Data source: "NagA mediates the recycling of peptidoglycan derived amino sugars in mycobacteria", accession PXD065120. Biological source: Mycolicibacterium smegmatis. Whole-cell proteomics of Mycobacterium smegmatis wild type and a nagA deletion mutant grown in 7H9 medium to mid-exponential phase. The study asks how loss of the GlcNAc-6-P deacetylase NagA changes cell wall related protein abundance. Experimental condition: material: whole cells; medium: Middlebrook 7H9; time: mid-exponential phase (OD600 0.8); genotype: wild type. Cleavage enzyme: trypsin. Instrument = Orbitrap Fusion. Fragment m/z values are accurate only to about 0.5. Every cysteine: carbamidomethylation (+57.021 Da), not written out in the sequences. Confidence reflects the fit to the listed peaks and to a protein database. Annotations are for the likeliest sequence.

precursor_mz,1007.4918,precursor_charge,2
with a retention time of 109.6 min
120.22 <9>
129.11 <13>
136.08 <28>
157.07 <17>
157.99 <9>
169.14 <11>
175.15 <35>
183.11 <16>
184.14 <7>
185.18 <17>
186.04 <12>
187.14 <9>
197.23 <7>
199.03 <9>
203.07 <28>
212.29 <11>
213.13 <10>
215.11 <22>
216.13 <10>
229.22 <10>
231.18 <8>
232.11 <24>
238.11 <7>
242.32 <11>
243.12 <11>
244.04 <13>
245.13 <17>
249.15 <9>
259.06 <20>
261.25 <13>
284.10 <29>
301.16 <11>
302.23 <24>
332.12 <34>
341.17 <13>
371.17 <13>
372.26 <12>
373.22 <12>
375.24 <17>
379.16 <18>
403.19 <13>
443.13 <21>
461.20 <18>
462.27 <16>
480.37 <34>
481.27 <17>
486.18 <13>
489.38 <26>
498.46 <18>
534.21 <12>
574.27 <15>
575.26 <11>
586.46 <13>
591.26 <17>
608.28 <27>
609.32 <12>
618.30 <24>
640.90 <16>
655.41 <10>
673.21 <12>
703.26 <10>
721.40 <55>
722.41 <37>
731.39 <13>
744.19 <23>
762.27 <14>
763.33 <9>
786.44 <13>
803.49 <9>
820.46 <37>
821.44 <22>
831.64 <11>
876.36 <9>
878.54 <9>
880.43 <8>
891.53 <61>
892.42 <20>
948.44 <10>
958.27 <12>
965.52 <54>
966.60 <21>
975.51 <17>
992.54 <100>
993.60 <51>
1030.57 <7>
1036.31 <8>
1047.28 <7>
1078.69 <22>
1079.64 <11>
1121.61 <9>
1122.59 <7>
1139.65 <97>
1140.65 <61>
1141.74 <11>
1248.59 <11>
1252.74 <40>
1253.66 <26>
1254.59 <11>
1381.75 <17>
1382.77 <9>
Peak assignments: 175.15 [y1 +R], 232.11 [y2 +G], 379.16 [y3 +F], 480.37 [y4 +T], 608.28 [y5 +Q], 721.40 [y6 +L], 820.46 [y7 +V], 891.53 [y8 +A], 992.54 [y9 +T], 1139.65 [y10 +F], 1252.74 [y11 +L], 1381.75 [y12 +E], 203.07 [b2 +SD], 302.23 [b3 +V], 762.27 [b7], 215.11 [y2-NH3], 591.26 [y5-NH3], 803.49 [y7-NH3], 975.51 [y9-NH3], 1121.61 [y10-H2O], 284.10 [b3-H2O], 371.17 [b4-H2O], 486.18 [b5-H2O], 744.19 [b7-H2O], 120.22 [immonium F], 609.32 [y5 13C], 763.33 [b7 13C], 821.44 [y7 13C], 892.42 [y8 13C], 993.60 [y9 13C], 1140.65 [y10 13C], 1253.66 [y11 13C], 1382.77 [y12 13C]
Candidates:
  SDVSDEELFTAVLQTFGR: 99%
Modifications: none | Calculated monoisotopic mass: 2012.9691 Da | Share of listed intensity explained: 51% | Bonds covered: 14 of 17 | Order taken from the database: S1-D2, S4-E6